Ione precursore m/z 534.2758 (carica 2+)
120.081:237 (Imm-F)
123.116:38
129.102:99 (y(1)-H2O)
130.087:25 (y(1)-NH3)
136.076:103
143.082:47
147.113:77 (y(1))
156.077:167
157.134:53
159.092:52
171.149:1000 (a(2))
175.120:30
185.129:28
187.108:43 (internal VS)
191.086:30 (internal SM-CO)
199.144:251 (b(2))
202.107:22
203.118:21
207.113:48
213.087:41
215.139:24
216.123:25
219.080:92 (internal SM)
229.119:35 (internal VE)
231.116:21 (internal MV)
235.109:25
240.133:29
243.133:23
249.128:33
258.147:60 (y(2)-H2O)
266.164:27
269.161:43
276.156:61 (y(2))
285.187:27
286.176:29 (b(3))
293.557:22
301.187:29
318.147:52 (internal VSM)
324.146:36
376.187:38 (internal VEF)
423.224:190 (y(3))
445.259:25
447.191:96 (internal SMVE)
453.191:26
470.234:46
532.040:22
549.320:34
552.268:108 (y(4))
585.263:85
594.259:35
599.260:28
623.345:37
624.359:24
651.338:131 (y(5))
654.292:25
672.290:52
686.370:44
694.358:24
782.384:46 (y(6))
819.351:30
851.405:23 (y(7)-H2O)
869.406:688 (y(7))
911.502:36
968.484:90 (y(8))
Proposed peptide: VVSMVEFEK (prob. 99%)
PTMs: none
Chemical formula: C48H78N10O15S
Theoretical neutral mass: 1066.5369 Da
Intensity explained: 69%
Bonds covered: 8 of 8
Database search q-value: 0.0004
From protein: ATP-dependent zinc metalloprotease FtsH (ftsH, Q8X9L0)
Residues: 379-387
Species: Escherichia coli

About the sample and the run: Species listed for the study: Escherichia coli and Saccharomyces cerevisiae. Trx-Pol32 RBM kinase reactions were reduced with TCEP, alkylated with iodoacetamide, desalted, digested with trypsin, cleaned up on C18, with optional TiO2 phosphopeptide enrichment. nanoLC on PepMap Neo C18, Orbitrap Exploris 480 with FAIMS, DDA HCD. The sample: material: recombinant Trx-Pol32 RBM (aa 248-264) fusion protein expressed in E. coli; treatment: in vitro kinase reaction with TAP-tagged Cdc5. The sample was digested using trypsin. Note that the data were acquired on Orbitrap Exploris 480 with HCD fragmentation.